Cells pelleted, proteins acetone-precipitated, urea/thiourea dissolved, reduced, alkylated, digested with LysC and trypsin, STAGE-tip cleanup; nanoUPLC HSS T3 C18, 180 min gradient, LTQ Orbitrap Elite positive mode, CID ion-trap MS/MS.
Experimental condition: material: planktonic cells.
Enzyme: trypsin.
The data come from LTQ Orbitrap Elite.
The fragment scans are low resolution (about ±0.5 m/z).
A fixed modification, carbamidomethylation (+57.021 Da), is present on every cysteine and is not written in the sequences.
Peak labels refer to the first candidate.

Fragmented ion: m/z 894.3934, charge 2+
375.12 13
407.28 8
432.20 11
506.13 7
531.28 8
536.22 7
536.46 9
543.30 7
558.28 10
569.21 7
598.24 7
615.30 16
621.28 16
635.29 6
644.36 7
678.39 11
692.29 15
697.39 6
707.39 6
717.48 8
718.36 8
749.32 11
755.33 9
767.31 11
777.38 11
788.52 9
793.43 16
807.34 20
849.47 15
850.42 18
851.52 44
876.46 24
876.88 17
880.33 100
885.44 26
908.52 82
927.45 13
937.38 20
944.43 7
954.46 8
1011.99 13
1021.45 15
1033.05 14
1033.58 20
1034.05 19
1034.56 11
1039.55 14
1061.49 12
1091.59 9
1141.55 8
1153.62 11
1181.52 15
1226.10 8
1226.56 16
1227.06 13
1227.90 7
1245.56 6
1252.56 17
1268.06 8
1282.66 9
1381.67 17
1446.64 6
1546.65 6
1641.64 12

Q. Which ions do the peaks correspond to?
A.
407.28: y3
536.46: y4
851.52: y7
908.52: y8
1039.55: y9
1153.62: y10
1282.66: y11
707.39: y12^2+
807.34: y14^2+
375.12: b3
506.13: b4
635.29: b5
749.32: b6
880.33: b7
937.38: b8
1181.52: b10
1252.56: b11
1381.67: b12
1641.64: b14
885.44: precursor-H2O^2+

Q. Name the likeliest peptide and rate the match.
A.
1. [Carbamyl]-MEAMENMGPFAEFLK | highly likely

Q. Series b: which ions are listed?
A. b3, b4, b5, b6, b7, b8, b10, b11, b12 and b14.

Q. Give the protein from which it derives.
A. Uncharacterized protein (BAE27_09435, A0A1E7YLQ5), residues 142 to 156 (shared; other genes: 1).

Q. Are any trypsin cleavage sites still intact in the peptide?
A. None.

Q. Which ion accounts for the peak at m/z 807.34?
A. m/z 807.34 represents y14^2+, namely the last 14 residues (EAMENMGPFAEFLK), charge 2+.